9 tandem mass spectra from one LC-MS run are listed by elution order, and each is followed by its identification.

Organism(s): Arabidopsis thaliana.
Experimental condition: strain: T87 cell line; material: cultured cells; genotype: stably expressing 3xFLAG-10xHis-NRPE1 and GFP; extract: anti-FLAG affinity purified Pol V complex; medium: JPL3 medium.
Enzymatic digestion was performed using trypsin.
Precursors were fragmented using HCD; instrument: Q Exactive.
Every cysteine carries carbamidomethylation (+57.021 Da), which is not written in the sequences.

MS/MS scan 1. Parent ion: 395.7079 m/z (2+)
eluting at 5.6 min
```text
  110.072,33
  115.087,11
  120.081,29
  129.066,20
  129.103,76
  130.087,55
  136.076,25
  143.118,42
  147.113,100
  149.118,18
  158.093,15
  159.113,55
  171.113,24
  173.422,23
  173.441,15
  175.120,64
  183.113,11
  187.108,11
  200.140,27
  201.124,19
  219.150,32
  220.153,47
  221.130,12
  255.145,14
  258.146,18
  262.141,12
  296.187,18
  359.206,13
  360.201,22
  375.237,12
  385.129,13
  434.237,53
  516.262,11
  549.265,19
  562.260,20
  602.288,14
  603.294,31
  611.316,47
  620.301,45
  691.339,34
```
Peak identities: 175.12 = y1 +R, 434.24 = y4 +TSA, 549.27 = y5 +D, 620.30 = y6 +A, 691.34 = y7 +A, 171.11 = b2 +VA, 158.09 = y1-NH3, 602.29 = y6-H2O, 143.12 = a2
Putative peptide: VAADTSAR
Probability: 99%
Competing matches: n/a
Modified residues: none | Elemental formula: C31H55N11O13 | Error: +4.0 ppm | Explained intensity: 27% | Residues the ladder does not order: T5-A7

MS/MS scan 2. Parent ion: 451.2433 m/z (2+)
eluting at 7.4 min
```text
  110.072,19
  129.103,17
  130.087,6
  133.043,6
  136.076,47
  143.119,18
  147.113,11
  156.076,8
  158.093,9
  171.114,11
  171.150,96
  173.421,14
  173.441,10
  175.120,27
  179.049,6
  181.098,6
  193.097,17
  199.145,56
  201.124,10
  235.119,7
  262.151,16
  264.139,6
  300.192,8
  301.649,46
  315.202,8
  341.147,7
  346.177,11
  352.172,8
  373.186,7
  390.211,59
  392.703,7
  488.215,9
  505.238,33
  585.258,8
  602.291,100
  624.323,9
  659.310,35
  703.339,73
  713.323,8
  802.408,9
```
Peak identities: 175.12 = y1 +R, 262.15 = y2 +S, 390.21 = y3 +Q, 505.24 = y4 +D, 602.29 = y5 +P, 301.65 = y5^2+, 703.34 = y6 +T, 352.17 = y6^2+, 802.41 = y7 +V, 199.15 = b2 +VV, 300.19 = b3 +T, 158.09 = y1-NH3, 373.19 = y3-NH3, 488.22 = y4-NH3, 392.70 = y7-H2O^2+, 171.15 = a2, 201.12 = int. VT, 341.15 = int. PDQ
Putative peptide: VVTPDQSR
Probability: 99%
Competing matches: n/a
Modified residues: none | Elemental formula: C37H64N12O14 | Error: +6.2 ppm | Explained intensity: 67% | Residues the ladder does not order: none

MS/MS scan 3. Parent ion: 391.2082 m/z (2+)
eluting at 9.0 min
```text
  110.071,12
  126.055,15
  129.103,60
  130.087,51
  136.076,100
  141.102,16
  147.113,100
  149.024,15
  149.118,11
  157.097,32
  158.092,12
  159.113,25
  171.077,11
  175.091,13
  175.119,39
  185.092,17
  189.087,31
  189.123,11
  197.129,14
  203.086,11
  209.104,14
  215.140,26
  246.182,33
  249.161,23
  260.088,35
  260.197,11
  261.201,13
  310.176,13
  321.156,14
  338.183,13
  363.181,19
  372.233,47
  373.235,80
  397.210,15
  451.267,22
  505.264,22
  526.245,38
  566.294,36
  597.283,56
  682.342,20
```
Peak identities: 147.11 = y1 +K, 310.18 = y2 +Y, 397.21 = y3 +S, 682.34 = y6 +GEV, 157.10 = b2 +VG, 130.09 = y1-NH3, 129.10 = a2, 136.08 = imm Y
Putative peptide: VGEVSYK
Probability: 98%
Competing matches: n/a
Modified residues: none | Elemental formula: C35H56N8O12 | Error: +0.1 ppm | Explained intensity: 34% | Residues the ladder does not order: E3-V4

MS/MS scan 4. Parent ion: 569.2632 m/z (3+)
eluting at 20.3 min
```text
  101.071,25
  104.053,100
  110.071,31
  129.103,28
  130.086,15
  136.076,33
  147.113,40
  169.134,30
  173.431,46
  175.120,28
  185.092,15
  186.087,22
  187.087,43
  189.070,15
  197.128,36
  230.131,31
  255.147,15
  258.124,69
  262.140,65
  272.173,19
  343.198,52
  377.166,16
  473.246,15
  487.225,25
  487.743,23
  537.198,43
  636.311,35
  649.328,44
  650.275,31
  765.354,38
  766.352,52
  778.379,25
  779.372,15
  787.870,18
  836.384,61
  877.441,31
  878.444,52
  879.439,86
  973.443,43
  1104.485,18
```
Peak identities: 147.11 = y1 +K, 262.14 = y2 +D, 377.17 = y3 +D, 537.20 = y4 +C, 836.38 = y7 +SVI, 973.44 = y8 +H, 487.23 = y8^2+, 1104.49 = y9 +M, 787.87 = y14^2+, 189.07 = b2 +MG, 129.10 = y1-H2O, 130.09 = y1-NH3, 101.07 = imm Q, 104.05 = imm M, 110.07 = imm H
Putative peptide: MGQTALMHSVICDDK
Probability: 99%
Competing matches: n/a
Modified residues: only the fixed ones | Elemental formula: C69H116N20O24S3 | Error: +2.6 ppm | Explained intensity: 38% | Protein: Putative ankyrin (At2g03430, Q9ZQ79) | Location: 181-195 | Residues the ladder does not order: Q3-L6, S9-I11

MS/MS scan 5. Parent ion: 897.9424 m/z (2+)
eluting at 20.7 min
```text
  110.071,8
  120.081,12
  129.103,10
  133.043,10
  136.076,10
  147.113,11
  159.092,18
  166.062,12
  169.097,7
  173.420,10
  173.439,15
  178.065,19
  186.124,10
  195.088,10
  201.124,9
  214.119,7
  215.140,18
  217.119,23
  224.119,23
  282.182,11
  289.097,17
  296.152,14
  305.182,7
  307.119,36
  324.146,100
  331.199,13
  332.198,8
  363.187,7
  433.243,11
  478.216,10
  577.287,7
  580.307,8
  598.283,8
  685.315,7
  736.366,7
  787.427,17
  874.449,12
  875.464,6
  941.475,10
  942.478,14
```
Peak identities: 147.11 = y1 +K, 363.19 = y3 +SE, 478.22 = y4 +D, 577.29 = y5 +V, 787.43 = y7 +PI, 874.45 = y8 +S, 736.37 = y15^2+, 324.15 = b2 +WH, 129.10 = y1-H2O, 296.15 = a2, 110.07 = imm H, 159.09 = imm W
Putative peptide: WHPAGDSGISPIVDSEK
Probability: 90%
Competing matches: n/a
Modified residues: none | Elemental formula: C79H119N21O27 | Error: +6.6 ppm | Explained intensity: 39% | Residues the ladder does not order: W1-H2, P3-I9, P11-I12, S15-E16

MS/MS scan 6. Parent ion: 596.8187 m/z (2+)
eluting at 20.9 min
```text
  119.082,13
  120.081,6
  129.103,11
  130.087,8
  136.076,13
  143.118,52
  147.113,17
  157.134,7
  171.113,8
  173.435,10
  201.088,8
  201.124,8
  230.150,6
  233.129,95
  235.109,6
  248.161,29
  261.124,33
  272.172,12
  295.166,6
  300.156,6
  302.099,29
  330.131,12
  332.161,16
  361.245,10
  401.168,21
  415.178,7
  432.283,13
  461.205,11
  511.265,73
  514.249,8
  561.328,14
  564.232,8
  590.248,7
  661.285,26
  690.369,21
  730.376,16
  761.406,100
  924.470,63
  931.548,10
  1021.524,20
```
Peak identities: 147.11 = y1 +K, 248.16 = y2 +T, 361.25 = y3 +I, 432.28 = y4 +A, 561.33 = y5 +E, 690.37 = y6 +E, 761.41 = y7 +A, 924.47 = y8 +Y, 1021.52 = y9 +P, 511.27 = y9^2+, 171.11 = b2 +GL, 129.10 = y1-H2O, 130.09 = y1-NH3, 230.15 = y2-H2O, 143.12 = a2, 201.09 = int. AE, 233.13 = int. PY-CO, 235.11 = int. YA, 261.12 = int. PY, 330.13 = int. AEE, 332.16 = int. PYA, 401.17 = int. AEEA, 461.21 = int. PYAE, 590.25 = int. PYAEE, 661.29 = int. PYAEEA, 136.08 = imm Y
Putative peptide: GLPYAEEAITK with an M+1 precursor
Probability: 90%
Competing matches: n/a
Modified residues: none | Elemental formula: C54H86N12O18 | Explained intensity: 83% | Residues the ladder does not order: G1-L2

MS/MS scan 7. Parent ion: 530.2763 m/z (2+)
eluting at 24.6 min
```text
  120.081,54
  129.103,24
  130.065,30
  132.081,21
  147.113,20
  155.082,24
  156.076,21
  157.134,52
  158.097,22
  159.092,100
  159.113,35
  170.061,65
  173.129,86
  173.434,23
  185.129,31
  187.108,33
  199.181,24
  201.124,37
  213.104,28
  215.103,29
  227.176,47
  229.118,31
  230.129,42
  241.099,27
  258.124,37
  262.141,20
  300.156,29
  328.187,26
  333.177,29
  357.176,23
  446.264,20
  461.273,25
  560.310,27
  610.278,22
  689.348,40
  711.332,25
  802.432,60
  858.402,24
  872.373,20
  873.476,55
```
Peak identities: 147.11 = y1 +K, 262.14 = y2 +D, 333.18 = y3 +A, 446.26 = y4 +L, 560.31 = y5 +N, 689.35 = y6 +E, 802.43 = y7 +I, 873.48 = y8 +A, 258.12 = b2 +WA, 129.10 = y1-H2O, 230.13 = a2, 300.16 = int. LAD, 357.18 = int. IEN, 159.09 = imm W
Putative peptide: WAIENLADK
Probability: 99%
Competing matches: n/a
Modified residues: none | Elemental formula: C48H74N12O15 | Error: -1.5 ppm | Explained intensity: 38% | Residues the ladder does not order: none

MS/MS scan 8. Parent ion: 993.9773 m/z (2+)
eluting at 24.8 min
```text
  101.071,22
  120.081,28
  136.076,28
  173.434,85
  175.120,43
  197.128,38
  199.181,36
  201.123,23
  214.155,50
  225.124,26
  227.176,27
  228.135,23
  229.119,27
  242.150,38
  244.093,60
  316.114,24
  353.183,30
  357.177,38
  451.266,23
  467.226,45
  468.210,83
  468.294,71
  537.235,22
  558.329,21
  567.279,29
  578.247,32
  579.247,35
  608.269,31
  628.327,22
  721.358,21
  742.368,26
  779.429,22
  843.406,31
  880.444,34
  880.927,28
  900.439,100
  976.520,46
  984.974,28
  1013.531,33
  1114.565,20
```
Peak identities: 175.12 = y1 +R, 468.29 = y4 +PPV, 628.33 = y5 +C, 742.37 = y6 +N, 900.44 = y8 +GT, 1013.53 = y9 +L, 1114.57 = y10 +T, 242.15 = b2 +QL, 451.27 = y4-NH3, 225.12 = b2-NH3, 353.18 = b4-NH3, 467.23 = b5-H2O, 468.21 = b5-NH3, 567.28 = b6-NH3, 101.07 = a1, 214.16 = a2, 984.97 = prec-H2O^2+, 197.13 = int. PV, 201.12 = int. VE-CO, 229.12 = int. VE, 244.09 = int. GAD, 357.18 = int. LGAD
Putative peptide: QLGADVECTLGTNCPPVR
Probability: 99%
Competing matches: n/a
Modified residues: only the fixed ones | Elemental formula: C81H135N25O29S2 | Error: +5.1 ppm | Explained intensity: 60% | Residues the ladder does not order: Q1-L2, G3-C8, G11-T12, P15-V17

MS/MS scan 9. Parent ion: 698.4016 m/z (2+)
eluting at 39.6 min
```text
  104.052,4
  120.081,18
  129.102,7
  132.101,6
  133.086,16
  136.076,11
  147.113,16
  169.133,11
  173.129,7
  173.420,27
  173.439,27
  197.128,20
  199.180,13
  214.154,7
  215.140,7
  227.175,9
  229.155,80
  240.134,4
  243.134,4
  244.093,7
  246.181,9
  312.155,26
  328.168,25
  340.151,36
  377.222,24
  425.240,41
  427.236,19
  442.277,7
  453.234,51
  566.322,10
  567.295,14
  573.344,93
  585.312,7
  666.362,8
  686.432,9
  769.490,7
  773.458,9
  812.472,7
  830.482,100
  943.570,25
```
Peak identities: 147.11 = y1 +K, 246.18 = y2 +V, 377.22 = y3 +M, 573.34 = y5 +PV, 686.43 = y6 +I, 773.46 = y7 +S, 830.48 = y8 +G, 943.57 = y9 +I, 340.15 = b3 +(pyro)-QDI, 453.23 = b4 +L, 566.32 = b5 +I, 129.10 = y1-H2O, 229.16 = y2-NH3, 812.47 = y8-H2O, 312.16 = a3, 425.24 = a4, 169.13 = int. PV-CO, 197.13 = int. PV, 199.18 = int. IL-CO, 227.18 = int. IL, 328.17 = int. PVM, 427.24 = int. PVMV, 104.05 = imm M
Putative peptide: (pyro)-QDILIGSIPVMVK
Probability: 99%
Competing matches: n/a
Modified residues: cyclisation to pyroglutamate on the N-terminus | Elemental formula: C64H110N14O18S | Error: +3.1 ppm | Explained intensity: 78% | Residues the ladder does not order: Q1-I3, P9-V10